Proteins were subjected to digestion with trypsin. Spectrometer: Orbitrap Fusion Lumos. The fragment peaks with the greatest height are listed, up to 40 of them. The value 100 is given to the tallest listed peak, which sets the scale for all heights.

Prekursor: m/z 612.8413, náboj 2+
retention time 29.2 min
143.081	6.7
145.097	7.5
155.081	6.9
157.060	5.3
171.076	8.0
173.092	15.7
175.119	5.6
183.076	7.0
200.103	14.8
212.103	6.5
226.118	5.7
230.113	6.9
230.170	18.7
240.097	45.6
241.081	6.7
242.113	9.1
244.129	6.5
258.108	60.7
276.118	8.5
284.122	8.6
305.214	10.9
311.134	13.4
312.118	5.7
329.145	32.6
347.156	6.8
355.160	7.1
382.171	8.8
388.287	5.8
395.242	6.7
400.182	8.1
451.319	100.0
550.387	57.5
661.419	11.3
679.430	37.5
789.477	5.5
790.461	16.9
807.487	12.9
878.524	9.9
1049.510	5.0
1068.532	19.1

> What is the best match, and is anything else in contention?
- SSTAAQEVK[+304.2071]: 99%

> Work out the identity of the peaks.
int(AA) 143.081
int(TA-28) 145.097
int(TA-18) 155.081
b(2)-18 157.060
int(TA) 173.092
int(AQ) 200.103
int(TAA-18) 226.118
int(TAA) 244.129
b(3)-18 258.108
b(3) 276.118
intact tag 305.214
b(4)-18 329.145
b(4) 347.156
y(4)-18^2 395.242
b(5)-18 400.182
y(1) 451.319
y(2) 550.387
y(3)-18 661.419
y(3) 679.430
y(4)-18 789.477
y(4)-17 790.461
y(4) 807.487
y(5) 878.524

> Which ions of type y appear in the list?
y1, y2, y3, y4 and y5.

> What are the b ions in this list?
b3 and b4.

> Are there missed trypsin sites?
Zero.

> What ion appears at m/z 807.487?
The peak at m/z 807.487 is y(4): the last 4 residues (QEVK), charge 1+.